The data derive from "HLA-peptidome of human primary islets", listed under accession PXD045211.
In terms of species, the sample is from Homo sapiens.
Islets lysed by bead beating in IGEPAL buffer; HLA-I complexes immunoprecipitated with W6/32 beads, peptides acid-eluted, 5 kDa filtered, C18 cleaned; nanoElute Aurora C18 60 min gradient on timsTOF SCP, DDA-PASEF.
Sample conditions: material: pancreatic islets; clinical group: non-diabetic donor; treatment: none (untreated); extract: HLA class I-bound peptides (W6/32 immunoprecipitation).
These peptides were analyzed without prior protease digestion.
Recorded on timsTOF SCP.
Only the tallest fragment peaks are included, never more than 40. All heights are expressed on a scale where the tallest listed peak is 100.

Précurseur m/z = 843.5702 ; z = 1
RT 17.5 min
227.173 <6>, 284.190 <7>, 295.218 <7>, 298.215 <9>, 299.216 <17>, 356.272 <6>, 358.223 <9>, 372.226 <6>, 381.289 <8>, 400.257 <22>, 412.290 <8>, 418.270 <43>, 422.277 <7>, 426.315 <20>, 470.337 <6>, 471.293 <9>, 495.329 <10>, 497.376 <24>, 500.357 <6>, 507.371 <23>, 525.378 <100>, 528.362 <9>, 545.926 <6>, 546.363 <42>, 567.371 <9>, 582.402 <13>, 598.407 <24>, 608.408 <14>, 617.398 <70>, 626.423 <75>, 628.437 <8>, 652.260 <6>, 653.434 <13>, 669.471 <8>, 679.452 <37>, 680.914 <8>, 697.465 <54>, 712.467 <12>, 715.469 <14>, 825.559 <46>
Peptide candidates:
#1 IIAKVTAK (prob. 0.99)
PTMs: none | Calculated mass: 842.5589 Da | Error: +4.7 ppm | Bond coverage: 6 of 7 | From protein: MICOS complex subunit MIC27 (APOOL, Q6UXV4) | Taxon: Homo sapiens | Precursor neutral mass: 842.563 Da | Residues the ladder does not order: none
Matched peaks: 227.173 = b2, 298.215 = b3, 400.257 = y4-H2O, 412.290 = IAKV internal, 418.270 = y4, 426.315 = b4, 497.376 = a5, 507.371 = b5-H2O, 525.378 = b5, 528.362 = y5-H2O, 546.363 = y5, 608.408 = b6-H2O, 617.398 = y6, 626.423 = b6, 669.471 = a7, 679.452 = b7-H2O, 697.465 = b7, 712.467 = y7-H2O, 825.559 = p-H2O